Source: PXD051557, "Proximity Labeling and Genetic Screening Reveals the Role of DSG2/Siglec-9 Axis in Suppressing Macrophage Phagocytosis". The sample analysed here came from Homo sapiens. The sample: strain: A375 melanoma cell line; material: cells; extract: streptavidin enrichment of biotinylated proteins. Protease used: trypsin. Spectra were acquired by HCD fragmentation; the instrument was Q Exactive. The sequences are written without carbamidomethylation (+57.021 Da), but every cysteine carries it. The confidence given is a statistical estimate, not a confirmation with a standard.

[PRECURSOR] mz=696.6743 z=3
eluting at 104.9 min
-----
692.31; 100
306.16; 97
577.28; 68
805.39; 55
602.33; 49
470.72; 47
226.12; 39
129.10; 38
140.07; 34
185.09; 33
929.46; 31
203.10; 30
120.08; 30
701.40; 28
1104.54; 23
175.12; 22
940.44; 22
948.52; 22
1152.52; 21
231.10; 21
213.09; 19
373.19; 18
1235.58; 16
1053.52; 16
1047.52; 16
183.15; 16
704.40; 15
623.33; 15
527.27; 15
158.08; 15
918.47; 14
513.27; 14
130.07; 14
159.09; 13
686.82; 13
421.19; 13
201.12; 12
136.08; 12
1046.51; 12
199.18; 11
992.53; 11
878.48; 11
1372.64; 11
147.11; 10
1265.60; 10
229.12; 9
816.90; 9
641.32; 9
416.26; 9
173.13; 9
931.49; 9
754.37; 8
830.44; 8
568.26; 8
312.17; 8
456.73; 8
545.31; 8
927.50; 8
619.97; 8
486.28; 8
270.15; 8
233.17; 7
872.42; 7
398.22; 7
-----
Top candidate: ETPQFLHMGEIIDGVDMR
How sure: highly likely, 90%
Mods: none
Chemical formula: C90H142N24O29S2
Monoisotopic mass: 2086.9816 Da
Precursor error: +9.3 ppm
Bonds covered: 13 of 17
Source protein: Cell surface hyaluronidase CEMIP2 (CEMIP2, Q9UHN6)
Taxon: Homo sapiens
Precursor neutral mass: 2087.001 Da
Residues the ladder does not order: E1-T2, P3-Q4, F5-L6, G14-V15
Ions assigned: 120.08 imm F; 175.12 y(1); 201.12 int ID-CO; 203.10 a(2); 213.09 b(2)-H2O; 226.12 int PQ; 229.12 int ID; 231.10 b(2); 306.16 y(2); 373.19 int PQF; 398.22 int FLH; 421.19 y(3); 486.28 int PQFL; 577.28 y(5); 619.97 y(16)+++; 623.33 int PQFLH; 686.82 y(12)++; 692.31 y(6); 754.37 int PQFLHM; 805.39 y(7); 816.90 y(14)++; 872.42 y(15)-NH3++; 918.47 y(8); 929.46 y(16)++; 1047.52 y(9); 1104.54 y(10); 1152.52 b(10)-H2O; 1235.58 y(11); 1265.60 b(11)-H2O; 1372.64 y(12)